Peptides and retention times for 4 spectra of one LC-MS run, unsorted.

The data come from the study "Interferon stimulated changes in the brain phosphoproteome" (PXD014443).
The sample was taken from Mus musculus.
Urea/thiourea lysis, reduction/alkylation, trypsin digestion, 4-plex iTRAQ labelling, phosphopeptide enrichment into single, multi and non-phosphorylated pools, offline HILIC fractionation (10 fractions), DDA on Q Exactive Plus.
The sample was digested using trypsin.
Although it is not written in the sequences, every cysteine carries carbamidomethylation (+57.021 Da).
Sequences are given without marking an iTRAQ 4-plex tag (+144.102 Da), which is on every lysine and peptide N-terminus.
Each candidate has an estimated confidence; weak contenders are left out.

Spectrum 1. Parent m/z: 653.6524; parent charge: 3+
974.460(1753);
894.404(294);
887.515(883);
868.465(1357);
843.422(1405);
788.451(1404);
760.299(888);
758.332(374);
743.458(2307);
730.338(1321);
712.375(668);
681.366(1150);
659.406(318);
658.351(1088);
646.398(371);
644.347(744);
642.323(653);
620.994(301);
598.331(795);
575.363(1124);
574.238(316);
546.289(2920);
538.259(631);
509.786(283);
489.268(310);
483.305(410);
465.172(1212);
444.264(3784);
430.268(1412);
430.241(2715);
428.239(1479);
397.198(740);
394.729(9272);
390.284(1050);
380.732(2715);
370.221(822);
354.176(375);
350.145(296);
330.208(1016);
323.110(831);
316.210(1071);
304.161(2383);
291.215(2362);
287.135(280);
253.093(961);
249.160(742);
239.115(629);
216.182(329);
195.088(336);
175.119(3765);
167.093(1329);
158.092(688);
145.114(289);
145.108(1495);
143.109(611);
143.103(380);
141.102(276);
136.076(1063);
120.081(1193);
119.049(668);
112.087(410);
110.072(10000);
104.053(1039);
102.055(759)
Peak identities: 102.055 -> Imm-E, 104.053 -> Imm-M, 112.087 -> Imm-R-NH3, 145.108 -> cleaved tag, 158.092 -> y1-NH3, 175.119 -> y1, 287.135 -> y2-NH3, 304.161 -> y2, 330.208 -> b3²⁺, 394.729 -> b4²⁺, 444.264 -> b5²⁺, 509.786 -> b6²⁺, 546.289 -> y4, 620.994 -> precursor-H3PO4³⁺, 658.351 -> b9-H3PO4²⁺, 659.406 -> b3, 730.338 -> y6-H3PO4, 788.451 -> b4, 843.422 -> y7-H3PO4, 887.515 -> b5, 974.460 -> y8-H3PO4
Top candidate: NKQEVMIS[+79.9663]DLEER (confident, 99%)
Elution time: 102.1 minutes

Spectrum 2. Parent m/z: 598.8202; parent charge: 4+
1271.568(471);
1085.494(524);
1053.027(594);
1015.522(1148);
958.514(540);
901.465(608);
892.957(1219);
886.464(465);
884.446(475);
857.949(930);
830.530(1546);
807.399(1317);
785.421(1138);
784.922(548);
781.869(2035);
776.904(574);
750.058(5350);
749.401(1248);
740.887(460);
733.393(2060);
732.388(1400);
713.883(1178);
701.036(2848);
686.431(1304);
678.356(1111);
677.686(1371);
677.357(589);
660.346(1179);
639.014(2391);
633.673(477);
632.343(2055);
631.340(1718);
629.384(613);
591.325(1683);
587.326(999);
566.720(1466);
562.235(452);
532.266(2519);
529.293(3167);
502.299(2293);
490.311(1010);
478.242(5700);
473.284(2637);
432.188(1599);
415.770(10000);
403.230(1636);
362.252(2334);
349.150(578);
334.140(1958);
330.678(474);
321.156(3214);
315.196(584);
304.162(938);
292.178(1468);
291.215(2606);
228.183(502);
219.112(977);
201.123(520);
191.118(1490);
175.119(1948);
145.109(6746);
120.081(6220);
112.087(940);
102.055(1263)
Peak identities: 102.055 -> Imm-E, 112.087 -> Imm-R-NH3, 120.081 -> Imm-F, 145.109 -> cleaved tag, 201.123 -> internal LS, 291.215 -> y1, 292.178 -> b1, 315.196 -> y4-NH3²⁺, 362.252 -> y2, 415.770 -> y6²⁺, 473.284 -> y7²⁺, 478.242 -> b3, 490.311 -> y3, 529.293 -> y13³⁺, 587.326 -> y9²⁺, 591.325 -> b4, 629.384 -> y4-NH3, 639.014 -> y16³⁺, 660.346 -> b5-H2O, 677.357 -> y17³⁺, 677.686 -> y17³⁺+i, 678.356 -> b5, 701.036 -> y18³⁺, 713.883 -> y11-NH3²⁺, 749.401 -> y12-NH3²⁺, 781.869 -> b13²⁺, 784.922 -> y13-NH3²⁺, 807.399 -> b6, 830.530 -> y6, 857.949 -> y14²⁺, 892.957 -> y15-NH3²⁺, 901.465 -> y15²⁺, 1015.522 -> y17²⁺
Top candidate: FADLSEAANRNNDALRQAK (confident, 99%)
Elution time: 88.8 minutes

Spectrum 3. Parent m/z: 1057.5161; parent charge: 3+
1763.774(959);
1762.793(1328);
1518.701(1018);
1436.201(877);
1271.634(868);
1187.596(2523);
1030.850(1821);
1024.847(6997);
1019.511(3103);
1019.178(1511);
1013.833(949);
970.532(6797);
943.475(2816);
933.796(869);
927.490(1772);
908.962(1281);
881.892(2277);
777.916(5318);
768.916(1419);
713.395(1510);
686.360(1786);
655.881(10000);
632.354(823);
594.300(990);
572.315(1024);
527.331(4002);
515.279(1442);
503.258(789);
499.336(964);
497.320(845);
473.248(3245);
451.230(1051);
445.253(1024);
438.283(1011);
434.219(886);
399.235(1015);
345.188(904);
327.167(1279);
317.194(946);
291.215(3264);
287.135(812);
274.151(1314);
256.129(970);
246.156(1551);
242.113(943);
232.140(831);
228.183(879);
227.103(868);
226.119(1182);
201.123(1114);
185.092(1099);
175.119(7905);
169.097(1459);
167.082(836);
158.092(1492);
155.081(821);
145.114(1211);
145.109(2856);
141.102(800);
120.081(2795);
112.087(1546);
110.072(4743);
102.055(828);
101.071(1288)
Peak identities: 101.071 -> Imm-Q, 102.055 -> Imm-E, 112.087 -> Imm-R-NH3, 120.081 -> Imm-F, 145.109 -> cleaved tag, 158.092 -> y1-NH3, 167.082 -> internal PS-H2O, 175.119 -> y1, 185.092 -> internal PS, 242.113 -> internal PSG, 246.156 -> a1, 274.151 -> b1, 287.135 -> y2-NH3, 317.194 -> a2, 345.188 -> b2, 438.283 -> internal LARP, 445.253 -> a3, 473.248 -> b3, 503.258 -> y4, 572.315 -> b4, 594.300 -> b9²⁺, 655.881 -> y12²⁺, 686.360 -> b5, 713.395 -> y13²⁺, 768.916 -> y14-H2O²⁺, 777.916 -> y14²⁺, 881.892 -> b14-H3PO4²⁺, 908.962 -> y16²⁺, 943.475 -> y17-H3PO4²⁺, 970.532 -> y9, 1024.847 -> precursor-H3PO4³⁺, 1187.596 -> b9, 1518.701 -> b12-H3PO4, 1762.793 -> b14-H3PO4
Top candidate: EAQVNVRMDS[+79.9663]FDEDLARPSGLLAQER (probable, 90%)
Elution time: 137.3 minutes

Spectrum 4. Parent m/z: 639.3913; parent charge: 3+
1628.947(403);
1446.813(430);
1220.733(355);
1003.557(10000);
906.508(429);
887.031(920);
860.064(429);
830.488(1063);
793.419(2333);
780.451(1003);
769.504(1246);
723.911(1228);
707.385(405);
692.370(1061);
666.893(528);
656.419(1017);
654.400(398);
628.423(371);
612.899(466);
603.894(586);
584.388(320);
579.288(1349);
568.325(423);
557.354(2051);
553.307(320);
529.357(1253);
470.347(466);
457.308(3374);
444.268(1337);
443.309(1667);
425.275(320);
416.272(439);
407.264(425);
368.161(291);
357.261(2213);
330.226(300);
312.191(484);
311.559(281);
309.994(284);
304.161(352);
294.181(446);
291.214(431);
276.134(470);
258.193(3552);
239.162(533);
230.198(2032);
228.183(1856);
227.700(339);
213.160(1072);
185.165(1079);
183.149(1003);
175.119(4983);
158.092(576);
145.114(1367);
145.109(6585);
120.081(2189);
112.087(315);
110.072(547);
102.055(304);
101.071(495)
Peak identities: 101.071 -> Imm-Q, 102.055 -> Imm-E, 112.087 -> Imm-R-NH3, 120.081 -> Imm-F, 145.109 -> cleaved tag, 158.092 -> y1-NH3, 175.119 -> y1, 185.165 -> internal VI-CO, 213.160 -> internal VI, 230.198 -> a1, 258.193 -> b1, 276.134 -> internal FQ, 294.181 -> internal PIT-H2O, 304.161 -> y2, 312.191 -> internal PIT, 330.226 -> internal GK, 357.261 -> b2, 425.275 -> internal PITI, 444.268 -> internal NGK, 457.308 -> b6²⁺, 470.347 -> b3, 557.354 -> internal INGK, 579.288 -> y4, 584.388 -> b4, 603.894 -> b9-H2O²⁺, 612.899 -> b9²⁺, 666.893 -> y10²⁺, 692.370 -> y5, 723.911 -> y11²⁺, 780.451 -> y12²⁺, 793.419 -> y6, 906.508 -> y7, 1003.557 -> y8, 1446.813 -> y11
Top candidate: LVINGKPITIFQER (confident, 99%)
Elution time: 135.0 minutes